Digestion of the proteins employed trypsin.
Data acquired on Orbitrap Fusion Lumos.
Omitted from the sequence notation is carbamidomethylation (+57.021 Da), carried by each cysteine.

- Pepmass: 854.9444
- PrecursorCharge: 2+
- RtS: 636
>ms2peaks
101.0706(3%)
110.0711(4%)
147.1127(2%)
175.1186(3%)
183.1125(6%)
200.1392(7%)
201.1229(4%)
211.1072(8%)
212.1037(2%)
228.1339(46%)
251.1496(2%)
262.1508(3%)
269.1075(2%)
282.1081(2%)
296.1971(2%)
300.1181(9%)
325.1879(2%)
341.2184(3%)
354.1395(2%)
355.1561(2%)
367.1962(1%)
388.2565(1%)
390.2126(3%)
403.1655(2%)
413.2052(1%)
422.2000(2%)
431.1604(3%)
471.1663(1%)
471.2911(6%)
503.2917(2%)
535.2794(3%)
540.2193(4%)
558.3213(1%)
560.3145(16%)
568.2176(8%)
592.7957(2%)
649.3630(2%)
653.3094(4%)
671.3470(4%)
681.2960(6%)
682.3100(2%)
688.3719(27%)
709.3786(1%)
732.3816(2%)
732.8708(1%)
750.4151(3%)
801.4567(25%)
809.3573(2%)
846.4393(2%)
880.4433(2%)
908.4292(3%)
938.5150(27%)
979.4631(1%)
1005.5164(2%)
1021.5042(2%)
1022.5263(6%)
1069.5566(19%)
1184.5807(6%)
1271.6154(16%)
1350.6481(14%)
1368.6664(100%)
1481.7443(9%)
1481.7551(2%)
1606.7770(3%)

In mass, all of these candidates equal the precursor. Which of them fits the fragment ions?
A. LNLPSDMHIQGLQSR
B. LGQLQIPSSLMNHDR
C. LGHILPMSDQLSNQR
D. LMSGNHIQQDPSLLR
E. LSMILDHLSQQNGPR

A

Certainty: firm
Peak identities: immonium Q = 101.0706; immonium H = 110.0711; y(1) = 175.1186; a(2) = 200.1392; b(2)-NH3 = 211.1072; b(2) = 228.1339; internal-HI = 251.1496; y(2) = 262.1508; internal-MH = 269.1075; internal-PSD-H2O = 282.1081; internal-PSD = 300.1181; internal-NLP = 325.1879; b(3) = 341.2184; y(3) = 390.2126; internal-LPSD = 413.2052; internal-PSDM = 431.1604; internal-SDMH = 471.1663; y(4) = 503.2917; y(9)++ = 535.2794; y(5) = 560.3145; internal-PSDMH = 568.2176; y(10)++ = 592.7957; y(6)-NH3 = 671.3470; y(6) = 688.3719; y(13)-NH3++ = 732.8708; y(7) = 801.4567; b(8) = 908.4292; y(8) = 938.5150; b(9) = 1021.5042; y(9) = 1069.5566; y(10) = 1184.5807; y(11) = 1271.6154; y(12)-H2O = 1350.6481; y(12) = 1368.6664; y(13) = 1481.7551